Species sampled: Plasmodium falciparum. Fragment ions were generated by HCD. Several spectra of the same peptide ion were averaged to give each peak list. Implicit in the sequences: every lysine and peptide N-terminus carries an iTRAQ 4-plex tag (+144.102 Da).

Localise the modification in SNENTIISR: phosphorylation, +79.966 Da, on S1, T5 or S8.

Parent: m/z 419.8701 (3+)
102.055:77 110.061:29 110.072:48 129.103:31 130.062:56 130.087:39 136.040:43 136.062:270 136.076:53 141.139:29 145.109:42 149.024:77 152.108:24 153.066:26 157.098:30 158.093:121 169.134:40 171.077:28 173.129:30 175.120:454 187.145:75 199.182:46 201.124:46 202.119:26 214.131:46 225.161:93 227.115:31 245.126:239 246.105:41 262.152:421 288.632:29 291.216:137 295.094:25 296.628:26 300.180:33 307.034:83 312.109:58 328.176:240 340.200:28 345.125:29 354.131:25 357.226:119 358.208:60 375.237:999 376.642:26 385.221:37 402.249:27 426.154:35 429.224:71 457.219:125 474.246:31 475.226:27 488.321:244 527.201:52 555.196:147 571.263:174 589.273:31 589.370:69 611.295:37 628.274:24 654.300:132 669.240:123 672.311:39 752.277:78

It sits on S1: S(ph)NENTIISR. The assignment to S1 agrees with b3 at 555.196, y5 at 589.370 and b4 at 669.240, while the assignment to T5 does not. The evidence from y2 at 262.152, y3 at 375.237 and y4 at 488.321 fits S1 and not S8.

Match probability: 99%
Fragment ions: 375.237 is y3, 175.120 is y1, 262.152 is y2, 488.321 is y4, 328.176 is b2-H3PO4, 245.126 is y2-NH3, 571.263 is b4-H3PO4, 555.196 is b3, 457.219 is b3-H3PO4, 669.240 is b4, 158.093 is y1-NH3, 357.226 is y3-H2O, 752.277 is b5-H2O, 102.055 is Imm-E, 589.370 is y5, 358.208 is y3-NH3, 312.109 is b1, 527.201 is a3, 201.124 is IS internal, 145.109 is tag ion, 672.311 is b5-H3PO4, 426.154 is b2, 173.129 is IS-CO internal